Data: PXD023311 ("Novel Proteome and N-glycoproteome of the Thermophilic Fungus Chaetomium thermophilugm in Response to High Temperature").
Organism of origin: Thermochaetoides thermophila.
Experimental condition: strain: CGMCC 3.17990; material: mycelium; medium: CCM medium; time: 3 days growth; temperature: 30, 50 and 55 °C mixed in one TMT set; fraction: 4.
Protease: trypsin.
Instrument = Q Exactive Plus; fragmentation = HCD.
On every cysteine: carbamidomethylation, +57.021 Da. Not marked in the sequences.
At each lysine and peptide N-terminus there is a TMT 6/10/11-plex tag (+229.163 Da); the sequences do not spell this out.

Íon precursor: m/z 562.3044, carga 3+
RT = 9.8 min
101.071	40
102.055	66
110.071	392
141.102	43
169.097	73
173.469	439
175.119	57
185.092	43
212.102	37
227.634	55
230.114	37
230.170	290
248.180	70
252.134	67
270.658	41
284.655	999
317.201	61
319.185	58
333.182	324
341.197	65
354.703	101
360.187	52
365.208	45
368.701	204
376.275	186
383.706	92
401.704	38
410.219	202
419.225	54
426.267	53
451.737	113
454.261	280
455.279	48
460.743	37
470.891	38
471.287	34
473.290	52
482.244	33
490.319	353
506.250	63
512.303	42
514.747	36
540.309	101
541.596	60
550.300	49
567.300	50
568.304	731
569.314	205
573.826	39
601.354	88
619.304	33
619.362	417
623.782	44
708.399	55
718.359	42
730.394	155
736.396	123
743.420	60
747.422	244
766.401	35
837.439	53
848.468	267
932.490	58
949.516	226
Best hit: SHNPATTQENK, very high, 99%
Modified residues: only the fixed ones | Mass error: -1.9 ppm | Explained intensity: 75% | Cleavages seen: 10 of 10 | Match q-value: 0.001 | Organism: Chaetomium thermophilum | Measured neutral mass: 1683.891 Da | Order not fixed by the main ion series: none
Peak labels: 284.655 (b_3^2); 568.304 (b_3); 619.362 (y_3); 110.071 (immonium H); 490.319 (y_2); 333.182 (b_4^2); 230.170 (intact tag); 454.261 (b_2); 848.468 (y_5); 747.422 (y_4); 949.516 (y_6); 368.701 (b_5^2); 410.219 (b_6-H2O^2); 376.275 (y_1); 730.394 (y_4-NH3); 736.396 (b_5); 540.309 (a_3); 601.354 (y_3-H2O); 169.097 (internal-PA); 102.055 (immonium E); 317.201 (b_1); 932.490 (y_6-NH3); 708.399 (a_5); 227.634 (b_2^2); 419.225 (b_6^2); 426.267 (a_2); 837.439 (b_6); 473.290 (y_2-NH3); 360.187 (b_5-NH3^2); 365.208 (y_4-H2O^2); 141.102 (internal-PA-CO); 101.071 (immonium Q); 212.102 (internal-NP); 460.743 (b_7-H2O^2); 230.114 (internal-TQ)